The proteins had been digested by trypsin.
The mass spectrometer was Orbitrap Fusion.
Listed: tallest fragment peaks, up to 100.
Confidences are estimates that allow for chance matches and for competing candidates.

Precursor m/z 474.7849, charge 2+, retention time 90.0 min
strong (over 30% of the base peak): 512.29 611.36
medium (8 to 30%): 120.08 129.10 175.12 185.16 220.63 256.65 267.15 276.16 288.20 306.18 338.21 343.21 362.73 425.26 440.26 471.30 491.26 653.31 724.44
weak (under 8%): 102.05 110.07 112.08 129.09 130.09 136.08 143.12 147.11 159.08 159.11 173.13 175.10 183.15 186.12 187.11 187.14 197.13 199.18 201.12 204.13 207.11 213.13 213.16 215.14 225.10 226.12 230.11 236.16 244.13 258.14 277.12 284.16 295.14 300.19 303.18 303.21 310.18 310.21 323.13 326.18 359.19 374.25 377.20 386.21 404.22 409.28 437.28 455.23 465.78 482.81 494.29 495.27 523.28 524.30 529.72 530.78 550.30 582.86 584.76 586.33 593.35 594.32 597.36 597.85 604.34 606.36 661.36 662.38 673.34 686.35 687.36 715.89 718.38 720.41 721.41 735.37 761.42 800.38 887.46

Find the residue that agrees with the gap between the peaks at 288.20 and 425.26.
Peak-to-peak difference 137.06; matches histidine (H), residue mass 137.06.

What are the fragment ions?
y1 175.12, y2 288.20, y3 425.26, y4 512.29, y4^2 256.65, y5 611.36, y5^2 306.18, y6 724.44, y6^2 362.73, b3 338.21, b4 437.28, b5 524.30, b6 661.36, y4-H2O 494.29, y4-NH3 495.27, y5-H2O 593.35, b2-H2O 207.11, a2 197.13, a3 310.21, a4 409.28, precursor-H2O^2 465.78, VS-CO internal 159.11, LV-CO internal 185.16, VS internal 187.11, LV internal 213.16, SH internal 225.10, LVS internal 300.19, immonium H 110.07

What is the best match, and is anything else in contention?
[Gln->pyro-Glu]-QLLVSHLR (prob. 0.99)

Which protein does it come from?
Uroporphyrinogen decarboxylase family protein (WMQ36_00065, A0ABV1CYX9, Enterocloster hominis), residues 132 to 139.

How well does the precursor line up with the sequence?
From the calculated m/z, 474.7849, an error of 0.0 ppm follows.

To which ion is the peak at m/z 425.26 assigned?
The ion y3 accounts for m/z 425.26: the last 3 residues (HLR), charge 1+.